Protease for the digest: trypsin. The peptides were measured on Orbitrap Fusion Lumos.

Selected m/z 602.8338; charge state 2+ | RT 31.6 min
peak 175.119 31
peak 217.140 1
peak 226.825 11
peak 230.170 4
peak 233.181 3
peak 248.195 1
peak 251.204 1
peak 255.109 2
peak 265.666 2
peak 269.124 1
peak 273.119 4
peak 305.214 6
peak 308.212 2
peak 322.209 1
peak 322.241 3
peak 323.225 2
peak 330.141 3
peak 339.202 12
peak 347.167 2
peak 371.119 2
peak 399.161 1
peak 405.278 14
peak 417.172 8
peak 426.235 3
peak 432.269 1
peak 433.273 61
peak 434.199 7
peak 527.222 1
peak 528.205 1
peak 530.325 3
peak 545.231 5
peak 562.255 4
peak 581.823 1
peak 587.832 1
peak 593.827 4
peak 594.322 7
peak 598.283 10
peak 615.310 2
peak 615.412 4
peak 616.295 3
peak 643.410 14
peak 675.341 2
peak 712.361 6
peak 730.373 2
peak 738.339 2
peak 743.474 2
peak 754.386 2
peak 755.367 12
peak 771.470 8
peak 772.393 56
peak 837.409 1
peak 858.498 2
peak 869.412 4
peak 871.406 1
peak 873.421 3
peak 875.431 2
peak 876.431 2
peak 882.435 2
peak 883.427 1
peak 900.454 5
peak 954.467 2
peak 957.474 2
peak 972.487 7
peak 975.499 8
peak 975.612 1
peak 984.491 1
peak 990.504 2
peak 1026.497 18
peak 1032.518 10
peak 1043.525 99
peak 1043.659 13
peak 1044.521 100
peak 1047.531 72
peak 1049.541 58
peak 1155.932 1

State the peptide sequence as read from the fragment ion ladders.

Neutral precursor mass: 1203.653 Da, from m/z 602.8338 at charge 2+.

Beginning at water plus a proton (19.018), read the y ions from the C-terminus:
y1 175.119: +156.101 = R
y3 347.167: +172.048 = a gap that could be D + G
y4 434.199: +87.032 = S
y5 562.255: +128.056 = Q
y6 675.341: +113.086 = L/I
y7 772.393: +97.052 = P
From: last y ion; to: whole peptide (MH+); difference: 432.27 = Q with the terminal +304.21

Reading from the N-terminal end, the b series starts at a proton (1.007):
b1 433.273: +432.266 = Q with the terminal +304.21
b2 530.325: +97.052 = P
b3 643.410: +113.085 = L/I
b4 771.470: +128.060 = Q
b5 858.498: +87.028 = S
Delta (MH+ - H2O - last b): 328.15 = a stretch of undetermined residues

Putting the steps together: [TMTpro]-QPLQS[172.048]R. This is not a full sequence. I and L are not distinguished.

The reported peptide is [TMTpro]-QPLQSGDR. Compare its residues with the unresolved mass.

172.048 Da is GD, whose residues add up to 172.048.
Total: 1203.653 Da calculated, 1203.653 Da from the precursor.

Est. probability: 0.99
Interpreted peaks: 433.273 b1, 772.393 y7, 175.119 y1, 643.410 b3, 405.278 a1, 755.367 y7-NH3, 339.202 internal PLQ, 598.283 internal PLQSGD, 417.172 y4-NH3, 771.470 b4, 594.322 precursor-NH3²⁺, 434.199 y4, 305.214 intact tag, 545.231 y5-NH3, 562.255 y5, 593.827 precursor-H2O²⁺, 615.412 a3, 273.119 y2-NH3, 330.141 y3-NH3, 426.235 internal PLQS, 530.325 b2, 347.167 y3, 858.498 b5, 675.341 y6, 754.386 y7-H2O, 743.474 a4